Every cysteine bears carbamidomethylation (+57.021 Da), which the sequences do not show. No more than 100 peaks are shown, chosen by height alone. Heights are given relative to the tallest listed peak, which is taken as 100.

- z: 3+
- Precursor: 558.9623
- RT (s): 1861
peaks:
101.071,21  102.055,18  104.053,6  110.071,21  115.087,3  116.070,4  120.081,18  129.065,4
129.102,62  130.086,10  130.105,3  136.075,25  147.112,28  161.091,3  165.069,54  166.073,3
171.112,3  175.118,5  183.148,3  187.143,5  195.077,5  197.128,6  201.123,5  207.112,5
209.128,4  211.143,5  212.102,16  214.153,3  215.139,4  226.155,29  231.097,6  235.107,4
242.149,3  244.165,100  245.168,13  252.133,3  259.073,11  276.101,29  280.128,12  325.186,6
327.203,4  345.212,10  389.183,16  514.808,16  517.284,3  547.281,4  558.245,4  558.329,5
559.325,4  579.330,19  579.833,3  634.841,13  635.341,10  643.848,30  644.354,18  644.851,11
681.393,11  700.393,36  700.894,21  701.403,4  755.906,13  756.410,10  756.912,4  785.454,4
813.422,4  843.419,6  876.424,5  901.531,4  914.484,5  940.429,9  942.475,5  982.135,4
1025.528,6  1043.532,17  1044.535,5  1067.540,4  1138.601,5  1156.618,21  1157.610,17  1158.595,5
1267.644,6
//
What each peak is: y1 +K 147.112 | y2 +P 244.165 | y3 +T 345.212 | y9++ 514.808 | y10++ +E 579.330 | y11++ +E 643.848 | y12++ +L 700.393 | b2 +M[+15.9949]Q 276.101 | b3 +L 389.183 | y1-H2O 129.102 | y1-NH3 130.086 | y2-H2O 226.155 | y3-H2O 327.203 | y11-H2O++ 634.841 | y13-NH3++ 755.906 | b2-CH4SO 212.102 | b2-NH3 259.073 | b3-CH4SO 325.186 | internal-SL 201.123 | internal-QL-CO 214.153 | internal-QL 242.149 | Imm-Q 101.071 | Imm-E 102.055 | Imm-M 104.053 | y1-H2O iso1 130.105 | y2 iso1 245.168 | y10++ iso1 579.833 | y11-H2O++ iso1 635.341 | y11++ iso1 644.354 | y11++ iso2 644.851 | y12++ iso1 700.894 | y13-NH3++ iso1 756.410 | y13-NH3++ iso2 756.912
Best candidate: M[+15.9949]QLEESLRVEVTPK (0.99)
Modified residues: oxidation on M1
Calculated mass: 1673.8658 Da
Mass error: -0.4 ppm
Bonds covered: 7 of 13
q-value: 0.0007
Precursor neutral mass: 1673.865 Da

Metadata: The sample was sourced from Vibrio cholerae O1 biovar El Tor str. N16961. The digest was prepared with trypsin. How were the spectra acquired? On Q Exactive Plus, using HCD.